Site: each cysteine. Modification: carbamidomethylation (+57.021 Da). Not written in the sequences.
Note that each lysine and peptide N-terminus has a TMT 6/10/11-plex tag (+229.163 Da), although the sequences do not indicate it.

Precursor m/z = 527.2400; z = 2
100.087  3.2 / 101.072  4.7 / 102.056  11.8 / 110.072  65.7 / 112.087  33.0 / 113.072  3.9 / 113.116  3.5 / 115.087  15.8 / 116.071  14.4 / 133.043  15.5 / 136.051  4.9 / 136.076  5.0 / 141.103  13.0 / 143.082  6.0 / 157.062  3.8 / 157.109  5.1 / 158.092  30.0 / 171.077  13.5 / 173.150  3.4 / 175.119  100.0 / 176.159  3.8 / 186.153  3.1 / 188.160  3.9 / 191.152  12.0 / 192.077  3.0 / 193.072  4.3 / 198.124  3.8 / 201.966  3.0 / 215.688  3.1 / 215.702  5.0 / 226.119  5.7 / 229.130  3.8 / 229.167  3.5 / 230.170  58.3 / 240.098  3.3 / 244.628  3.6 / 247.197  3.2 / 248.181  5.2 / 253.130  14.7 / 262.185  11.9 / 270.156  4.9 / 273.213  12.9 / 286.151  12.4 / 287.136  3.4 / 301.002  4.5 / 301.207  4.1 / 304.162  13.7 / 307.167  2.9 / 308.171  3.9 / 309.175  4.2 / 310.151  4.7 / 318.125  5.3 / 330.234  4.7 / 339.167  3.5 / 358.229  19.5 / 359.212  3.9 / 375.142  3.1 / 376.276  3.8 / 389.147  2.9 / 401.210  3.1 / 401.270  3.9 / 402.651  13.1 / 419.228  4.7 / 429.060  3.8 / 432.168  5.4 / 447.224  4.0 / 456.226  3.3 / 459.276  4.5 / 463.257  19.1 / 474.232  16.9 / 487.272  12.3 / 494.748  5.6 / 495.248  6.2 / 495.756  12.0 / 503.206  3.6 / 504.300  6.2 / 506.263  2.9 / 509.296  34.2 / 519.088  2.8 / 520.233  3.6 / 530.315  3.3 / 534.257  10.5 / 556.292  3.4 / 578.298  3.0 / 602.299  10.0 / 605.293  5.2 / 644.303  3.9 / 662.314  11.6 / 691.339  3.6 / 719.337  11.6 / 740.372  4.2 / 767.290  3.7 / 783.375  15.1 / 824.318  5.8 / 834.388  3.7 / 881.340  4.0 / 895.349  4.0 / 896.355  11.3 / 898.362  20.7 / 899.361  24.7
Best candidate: GCSAGGCR (confidence 0.90)
Modifications: only the fixed ones; Precursor error: -3.8 ppm; Intensity explained: 34%
Peak identities: 175.119 is y1; 520.233 is y5; 767.290 is y7; 447.224 is b2; 534.257 is b3; 605.293 is b4; 662.314 is b5; 719.337 is b6; 157.109 is y1-H2O; 158.092 is y1-NH3; 318.125 is y2-NH3; 375.142 is y3-NH3; 432.168 is y4-NH3; 503.206 is y5-NH3; 644.303 is b5-H2O; 419.228 is a2; 506.263 is a3; 691.339 is a6; 112.087 is Imm-R-NH3; 133.043 is Imm-C(cam); 230.170 is cleaved tag

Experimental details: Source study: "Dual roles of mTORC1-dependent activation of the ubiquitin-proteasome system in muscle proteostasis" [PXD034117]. organism=Mus musculus. Recorded for this sample: material: skeletal muscle. The proteins had been digested by trypsin. Mass spectrometer used: Q Exactive HF.